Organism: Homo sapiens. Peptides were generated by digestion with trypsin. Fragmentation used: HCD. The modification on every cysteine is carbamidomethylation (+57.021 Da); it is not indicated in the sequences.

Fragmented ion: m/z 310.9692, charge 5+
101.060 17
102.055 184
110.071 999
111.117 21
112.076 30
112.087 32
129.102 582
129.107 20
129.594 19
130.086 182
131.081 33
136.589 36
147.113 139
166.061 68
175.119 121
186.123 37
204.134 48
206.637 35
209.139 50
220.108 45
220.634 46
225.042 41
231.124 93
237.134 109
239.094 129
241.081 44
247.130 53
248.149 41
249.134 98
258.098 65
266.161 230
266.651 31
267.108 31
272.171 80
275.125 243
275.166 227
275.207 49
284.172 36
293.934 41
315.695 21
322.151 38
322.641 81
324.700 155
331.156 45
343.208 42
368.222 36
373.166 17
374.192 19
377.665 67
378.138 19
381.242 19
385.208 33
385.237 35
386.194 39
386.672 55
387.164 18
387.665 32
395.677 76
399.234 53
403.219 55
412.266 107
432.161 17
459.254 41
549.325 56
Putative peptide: KHHEEEIVHHKK, probability 0.99
Modified residues: none; Theoretical neutral mass: 1549.8114 Da; Share of listed intensity explained: 74%; Bonds covered: 9 of 11; From protein: ATPase inhibitor, mitochondrial (ATP5IF1, Q9UII2); Taxon: Homo sapiens; Stretches of unproven order: K1-H2
Labelled peaks: {"y1": 147.11, "y2": 275.21, "y3": 412.27, "y3++": 206.64, "y4": 549.33, "y4++": 275.17, "y5++": 324.70, "y6++": 381.24, "b2": 266.16, "b3": 403.22, "b5++": 331.16, "b6++": 395.68, "y1-H2O": 129.10, "y1-NH3": 130.09, "y2-NH3++": 129.59, "y4-NH3++": 266.65, "b2-H2O": 248.15, "b2-NH3": 249.13, "b3-H2O": 385.21, "b3-NH3": 386.19, "b5-H2O++": 322.15, "b5-NH3++": 322.64, "b6-H2O++": 386.67, "b6-NH3++": 387.16, "int. VH-CO": 209.14, "int. VH": 237.13, "int. HH-CO": 247.13, "int. HE": 267.11, "int. HH": 275.13, "int. VHH": 374.19, "imm(E)": 102.06, "imm(H)": 110.07}